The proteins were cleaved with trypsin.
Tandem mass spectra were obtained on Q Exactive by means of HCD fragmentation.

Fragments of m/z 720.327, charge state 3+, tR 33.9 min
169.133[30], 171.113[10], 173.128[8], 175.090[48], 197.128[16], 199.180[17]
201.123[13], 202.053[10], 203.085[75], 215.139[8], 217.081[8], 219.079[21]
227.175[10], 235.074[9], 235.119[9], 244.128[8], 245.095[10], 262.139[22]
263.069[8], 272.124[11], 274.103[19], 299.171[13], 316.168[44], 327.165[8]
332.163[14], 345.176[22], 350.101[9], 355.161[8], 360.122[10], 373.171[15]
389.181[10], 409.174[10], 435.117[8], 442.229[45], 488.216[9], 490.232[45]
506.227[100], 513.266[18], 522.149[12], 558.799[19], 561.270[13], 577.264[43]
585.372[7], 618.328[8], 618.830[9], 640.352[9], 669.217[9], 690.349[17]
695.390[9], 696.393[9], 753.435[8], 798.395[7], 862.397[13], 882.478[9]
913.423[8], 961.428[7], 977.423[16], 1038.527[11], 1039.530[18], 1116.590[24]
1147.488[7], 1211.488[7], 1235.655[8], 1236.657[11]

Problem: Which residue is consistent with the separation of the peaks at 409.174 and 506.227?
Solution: They sit 97.053 apart, and that matches proline (P) (residue mass 97.053).

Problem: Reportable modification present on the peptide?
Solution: Yes. The peptide carries the following: oxidation on M11 and oxidation on M18.

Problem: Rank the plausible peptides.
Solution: {"AMIITDGVFSM(+15.99)DGDIAPM(+15.99)DK": "95%"}

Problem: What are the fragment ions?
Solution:
| m/z | ion |
|---|---|
| 262.139 | y2 |
| 409.174 | y3 |
| 506.227 | y4 |
| 577.264 | y5 |
| 690.349 | y6 |
| 862.397 | y8 |
| 977.423 | y9 |
| 1211.488 | y11 |
| 203.085 | b2 |
| 316.168 | b3 |
| 244.128 | y2-H2O |
| 345.176 | y3-CH4SO |
| 442.229 | y4-CH4SO |
| 488.216 | y4-H2O |
| 513.266 | y5-CH4SO |
| 798.395 | y8-CH4SO |
| 913.423 | y9-CH4SO |
| 1147.488 | y11-CH4SO |
| 175.090 | a2 |
| 272.124 | int DGV |
| 274.103 | int TDG |
| 350.101 | int SM(+15.99)D |
| 360.122 | int PM(+15.99)D |
| 373.171 | int TDGV |
| 435.117 | int M(+15.99)DGD |

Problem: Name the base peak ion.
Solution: What appears at m/z 506.227 is y4, namely the last 4 residues (PMDK), charge 1+.

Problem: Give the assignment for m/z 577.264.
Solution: mz=577.264; ion=y5; description=the last 5 residues (APMDK), charge 1+